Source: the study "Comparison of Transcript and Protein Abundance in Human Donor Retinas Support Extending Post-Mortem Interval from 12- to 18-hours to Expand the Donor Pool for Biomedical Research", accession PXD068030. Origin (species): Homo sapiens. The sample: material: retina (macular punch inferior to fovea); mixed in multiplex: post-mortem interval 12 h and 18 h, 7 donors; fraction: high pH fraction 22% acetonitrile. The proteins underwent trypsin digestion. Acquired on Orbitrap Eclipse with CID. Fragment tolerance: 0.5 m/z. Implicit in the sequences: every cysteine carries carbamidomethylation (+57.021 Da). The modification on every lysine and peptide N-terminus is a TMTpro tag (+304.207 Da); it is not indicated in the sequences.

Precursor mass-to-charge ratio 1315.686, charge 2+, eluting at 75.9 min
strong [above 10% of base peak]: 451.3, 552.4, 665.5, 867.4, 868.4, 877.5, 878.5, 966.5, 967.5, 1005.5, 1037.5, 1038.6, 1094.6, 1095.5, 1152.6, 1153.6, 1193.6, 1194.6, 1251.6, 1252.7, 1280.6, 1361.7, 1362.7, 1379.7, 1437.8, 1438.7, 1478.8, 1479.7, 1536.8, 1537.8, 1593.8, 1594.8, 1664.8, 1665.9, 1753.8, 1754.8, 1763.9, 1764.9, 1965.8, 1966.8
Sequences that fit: {"DNFADVQVSVVDCPDLTK": "confident"}
Modifications: only the fixed ones | Theoretical neutral mass: 2629.3555 Da | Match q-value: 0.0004
Peak identities: 451.3: y1, 552.4: y2, 665.5: y3, 867.4: b5, 868.4: b5 13C, 877.5: y5, 878.5: y5 13C, 966.5: b6, 967.5: b6 13C, 1037.5: y6, 1038.6: y6 13C, 1094.6: b7, 1095.5: b7 13C, 1152.6: y7, 1153.6: y7 13C, 1193.6: b8, 1194.6: b8 13C, 1251.6: y8, 1252.7: y8 13C, 1280.6: b9, 1361.7: b10-H2O, 1362.7: b10-H2O 13C, 1379.7: b10, 1437.8: y10, 1438.7: y10 13C, 1478.8: b11, 1479.7: b11 13C, 1536.8: y11, 1537.8: y11 13C, 1593.8: b12, 1594.8: b12 13C, 1664.8: y12, 1665.9: y12 13C, 1753.8: b13, 1754.8: b13 13C, 1763.9: y13, 1764.9: y13 13C, 1965.8: b15, 1966.8: b15 13C